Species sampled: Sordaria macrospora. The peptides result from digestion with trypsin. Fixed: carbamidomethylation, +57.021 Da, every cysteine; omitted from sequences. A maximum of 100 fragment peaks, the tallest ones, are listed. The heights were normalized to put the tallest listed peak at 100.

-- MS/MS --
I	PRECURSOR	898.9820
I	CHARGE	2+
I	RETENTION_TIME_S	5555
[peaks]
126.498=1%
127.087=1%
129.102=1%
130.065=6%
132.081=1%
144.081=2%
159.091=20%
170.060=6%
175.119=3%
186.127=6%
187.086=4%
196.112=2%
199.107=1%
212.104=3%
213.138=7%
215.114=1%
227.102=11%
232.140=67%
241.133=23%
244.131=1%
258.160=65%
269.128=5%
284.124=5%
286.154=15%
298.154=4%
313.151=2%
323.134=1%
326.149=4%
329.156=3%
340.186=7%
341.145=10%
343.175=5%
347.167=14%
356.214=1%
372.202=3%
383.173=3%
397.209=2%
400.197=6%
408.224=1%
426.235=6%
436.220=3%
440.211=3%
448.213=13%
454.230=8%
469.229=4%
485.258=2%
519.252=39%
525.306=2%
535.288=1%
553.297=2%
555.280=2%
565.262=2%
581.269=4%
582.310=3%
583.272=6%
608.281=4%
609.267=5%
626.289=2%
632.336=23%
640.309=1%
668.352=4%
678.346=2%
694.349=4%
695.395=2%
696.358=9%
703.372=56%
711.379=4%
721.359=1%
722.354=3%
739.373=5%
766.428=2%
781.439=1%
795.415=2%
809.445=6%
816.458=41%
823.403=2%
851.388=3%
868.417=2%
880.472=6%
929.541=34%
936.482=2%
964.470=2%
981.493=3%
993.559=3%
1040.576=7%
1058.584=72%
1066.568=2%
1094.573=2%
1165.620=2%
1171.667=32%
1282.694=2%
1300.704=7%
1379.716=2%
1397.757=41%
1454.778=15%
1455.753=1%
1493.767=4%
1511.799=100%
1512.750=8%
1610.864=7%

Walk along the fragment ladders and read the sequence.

The precursor is at m/z 898.9820, its charge is 2+, and its neutral mass is 1795.949 Da.

From a start of water plus a proton (19.018), the y ions read from the C-terminal end:
y1 175.119: +156.101 = R
y2 232.140: +57.021 = G
y3 347.167: +115.027 = perhaps D
y4 448.213: +101.046 = T
y5 519.252: +71.039 = A
y6 632.336: +113.084 = L/I
y7 703.372: +71.036 = A
y8 816.458: +113.086 = L/I
y9 929.541: +113.083 = L/I
y10 1058.584: +129.043 = E
y11 1171.667: +113.083 = L/I
y12 1300.704: +129.037 = E
y13 1397.757: +97.053 = P
y14 1454.778: +57.021 = G
y15 1511.799: +57.021 = G
y16 1610.864: +99.065 = V
Gap between the last y ion and the whole peptide (MH+): 186.09 = W

b series, read from the N-terminus, starting from a proton (1.007):
b2 286.154: +285.147 = possibly E + R, or V + W (order not shown)
b3 343.175: +57.021 = G
b4 400.197: +57.022 = G
b6 626.289: +226.092 = possibly E + P (order not shown)
b7 739.373: +113.084 = L/I
b8 868.417: +129.044 = E
b9 981.493: +113.076 = L/I
b10 1094.573: +113.080 = L/I
b11 1165.620: +71.047 = A

Partial sequence: WVGGPELELLALAT(115.027 Da)GR. L is written for L/I.

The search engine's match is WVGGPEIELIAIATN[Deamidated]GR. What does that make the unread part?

115.027 = N[Deamidated] (calculated 115.027)
Whole peptide: calculated 1795.947 Da, measured 1795.949.

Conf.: 99%
Peak identities:
159.09: immonium W
175.12: y1
199.11: internal PE-CO
212.10: internal GGP
215.11: y2-NH3
227.10: internal PE
232.14: y2
258.16: a2
284.12: internal GPE
286.15: b2
329.16: y3-H2O
340.19: internal PEI
341.15: internal GGPE
343.18: b3
347.17: y3
356.21: internal IEL
372.20: a4
397.21: internal GPEI
400.20: b4
448.21: y4
469.23: internal PEIE
485.26: internal EIEL
519.25: y5
582.31: internal PEIEL
608.28: b6-H2O
626.29: b6
632.34: y6
695.40: internal PEIELI
703.37: y7
711.38: a7
721.36: b7-H2O
739.37: b7
816.46: y8
868.42: b8
929.54: y9
981.49: b9
1040.58: y10-H2O
1058.58: y10
1094.57: b10
1165.62: b11
1171.67: y11
1282.69: y12-H2O
1300.70: y12
1397.76: y13
1454.78: y14
1511.80: y15
1610.86: y16